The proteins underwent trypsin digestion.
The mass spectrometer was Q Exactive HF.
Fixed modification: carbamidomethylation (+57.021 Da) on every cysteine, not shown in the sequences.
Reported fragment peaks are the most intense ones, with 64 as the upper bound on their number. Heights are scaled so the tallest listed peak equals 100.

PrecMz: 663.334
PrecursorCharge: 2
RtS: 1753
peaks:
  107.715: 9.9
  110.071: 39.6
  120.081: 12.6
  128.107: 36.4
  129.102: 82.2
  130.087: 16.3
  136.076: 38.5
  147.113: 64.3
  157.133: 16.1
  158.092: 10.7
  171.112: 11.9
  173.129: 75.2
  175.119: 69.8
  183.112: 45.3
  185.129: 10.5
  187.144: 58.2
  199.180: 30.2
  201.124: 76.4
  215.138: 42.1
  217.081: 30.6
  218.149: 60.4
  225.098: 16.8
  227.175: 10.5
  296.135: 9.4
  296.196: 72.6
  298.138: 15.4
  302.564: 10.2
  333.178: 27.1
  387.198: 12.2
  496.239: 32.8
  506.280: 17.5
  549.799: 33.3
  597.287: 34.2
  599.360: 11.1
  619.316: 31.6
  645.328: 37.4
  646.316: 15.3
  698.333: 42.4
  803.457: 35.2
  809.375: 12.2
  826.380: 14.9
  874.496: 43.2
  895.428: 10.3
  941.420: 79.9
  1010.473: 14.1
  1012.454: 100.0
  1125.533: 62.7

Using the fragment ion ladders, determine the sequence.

The precursor at m/z 663.334, charge 2+, has a neutral mass of 1324.653 Da.

For the y series, read from the C-terminus and start from water plus a proton (19.018):
y1 147.113: +128.095 = K
y2 218.149: +71.036 = A
y3 333.178: +115.029 = D
y4 496.239: +163.061 = Y
y5 597.287: +101.048 = T
y6 698.333: +101.046 = T
y8 941.420: +243.087 = possibly D + Q, or E + N, or G + W
y9 1012.454: +71.034 = A
y10 1125.533: +113.079 = L/I
Last y ion to whole peptide (MH+): 200.13 = possibly L/I + S, or T + V

Putting the steps together: (200.13 Da)LA(243.087 Da)TTYDAK. This is not a full sequence. Leu and Ile weigh the same, so both are written L.

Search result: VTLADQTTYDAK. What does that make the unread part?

The gap of 200.13 is VT, calculated 200.116.
The gap of 243.087 is DQ, calculated 243.086.
Total: 1324.651 Da calculated, 1324.653 Da from the precursor.

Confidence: almost certain
Annotation:
129.10	y1-H2O
130.09	y1-NH3
136.08	imm Y
147.11	y1
157.13	internal LA-CO
173.13	a2
183.11	b2-H2O
185.13	internal LA
187.14	internal TL-CO
201.12	b2
215.14	internal TL
218.15	y2
296.20	b3-H2O
333.18	y3
496.24	y4
597.29	y5
698.33	y6
809.38	y7-NH3
941.42	y8
1012.45	y9
1125.53	y10